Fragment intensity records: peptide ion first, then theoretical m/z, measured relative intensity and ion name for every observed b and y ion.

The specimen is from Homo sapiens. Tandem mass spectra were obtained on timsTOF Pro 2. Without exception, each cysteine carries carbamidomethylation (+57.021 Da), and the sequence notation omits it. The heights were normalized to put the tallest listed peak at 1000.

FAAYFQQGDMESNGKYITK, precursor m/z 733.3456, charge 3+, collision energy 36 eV
[219.113,275] [b2] [248.160,388] [y2] [290.150,827] [b3] [361.245,271] [y3] [453.213,837] [b4] [520.275,439] [y9^2+] [524.308,725] [y4] [585.795,505] [y10^2+] [600.282,311] [b5] [643.308,740] [y11^2+]
[671.819,403] [y12^2+] [709.424,235] [y6] [728.340,163] [b6] [735.848,796] [y13^2+] [799.878,893] [y14^2+] [823.467,291] [y7] [856.399,561] [b7] [873.412,903] [y15^2+] [910.499,459] [y8] [913.420,46] [b8]
[954.943,495] [y16^2+] [990.462,1000] [y17^2+] [1025.981,291] [y18^2+] [1026.462,179] [b18^2+] [1028.447,107] [b9] [1039.542,306] [y9] [1170.582,260] [y10] [1285.609,230] [y11] [1342.631,352] [y12] [1470.689,51] [y13]
[1674.722,46] [b15]

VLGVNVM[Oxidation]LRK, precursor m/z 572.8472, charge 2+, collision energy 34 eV
[270.181,598] [b3] [303.214,640] [y2] [416.298,561] [y3] [563.333,1000] [y4] [662.402,207] [y5] [776.445,646] [y6] [842.480,360] [b8] [875.513,195] [y7] [932.535,756] [y8] [1045.619,689] [y9]

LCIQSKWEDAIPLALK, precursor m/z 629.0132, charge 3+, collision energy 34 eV
[274.122,360] [b2] [387.206,177] [b3] [420.763,654] [y8^2+] [541.371,272] [y5] [602.297,390] [b5] [616.292,647] [b10^2+] [642.372,603] [y11^2+] [654.455,206] [y6] [725.492,735] [y7] [749.917,713] [y13^2+]
[806.459,654] [y14^2+] [840.519,831] [y8] [886.474,1000] [y15^2+] [969.562,302] [y9] [1231.578,250] [b10]

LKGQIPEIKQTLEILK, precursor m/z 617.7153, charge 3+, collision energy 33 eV
[242.186,650] [b2] [260.197,161] [y2] [383.727,559] [b7^2+] [427.266,231] [b4] [486.808,570] [y8^2+] [502.324,328] [y4] [540.350,323] [b5] [543.350,419] [y9^2+] [615.408,274] [y5] [656.398,452] [y11^2+]
[712.940,419] [y12^2+] [716.455,253] [y6] [739.932,479] [b13^2+] [766.446,457] [b7] [796.475,398] [b14^2+] [805.480,1000] [y14^2+] [844.514,564] [y7] [869.527,290] [y15^2+] [879.530,124] [b8] [972.609,570] [y8]
[1085.693,134] [y9] [1311.788,457] [y11]

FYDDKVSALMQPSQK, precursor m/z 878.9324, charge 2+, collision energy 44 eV
[362.203,935] [y3] [426.166,793] [b3] [459.256,1000] [y4] [541.193,98] [b4] [669.288,478] [b5] [718.355,609] [y6] [768.356,652] [b6] [831.439,435] [y7] [855.388,500] [b7] [902.476,250] [y8]
[989.508,728] [y9] [1039.510,543] [b9] [1088.577,511] [y10] [1170.550,717] [b10]

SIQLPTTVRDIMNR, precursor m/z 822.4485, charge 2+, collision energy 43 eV
[329.182,605] [b3] [420.202,771] [y3] [442.266,1000] [b4] [533.286,532] [y4] [1111.611,468] [b10] [1224.695,339] [b11] [1355.735,413] [b12]

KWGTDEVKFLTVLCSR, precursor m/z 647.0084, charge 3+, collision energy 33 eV
[472.745,399] [b8^2+] [535.266,405] [y4] [546.280,503] [b9^2+] [562.318,542] [y9^2+] [588.278,477] [b5] [602.822,680] [b10^2+] [611.852,386] [y10^2+] [634.334,1000] [y5] [653.346,850] [b11^2+] [676.374,431] [y11^2+]
[702.880,399] [b12^2+] [717.320,392] [b6] [735.382,621] [y6] [759.422,333] [b13^2+] [784.411,726] [y13^2+] [812.922,896] [y14^2+] [816.389,451] [b7] [848.466,190] [y7] [905.961,536] [y15^2+] [944.484,431] [b8]
[995.534,621] [y8] [1091.552,222] [b9] [1123.629,333] [y9] [1204.636,183] [b10]

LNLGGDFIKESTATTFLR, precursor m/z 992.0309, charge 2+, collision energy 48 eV
[435.271,137] [y3] [536.319,537] [y4] [570.288,579] [b6] [637.367,600] [y5] [708.404,1000] [y6] [717.357,663] [b7] [809.452,790] [y7] [830.441,558] [b8] [896.484,242] [y8] [958.536,432] [b9]
[1025.526,411] [y9] [1087.578,126] [b10] [1153.621,895] [y10] [1266.705,242] [y11] [1275.658,537] [b12] [1346.695,484] [b13] [1413.774,968] [y12] [1695.859,221] [b16]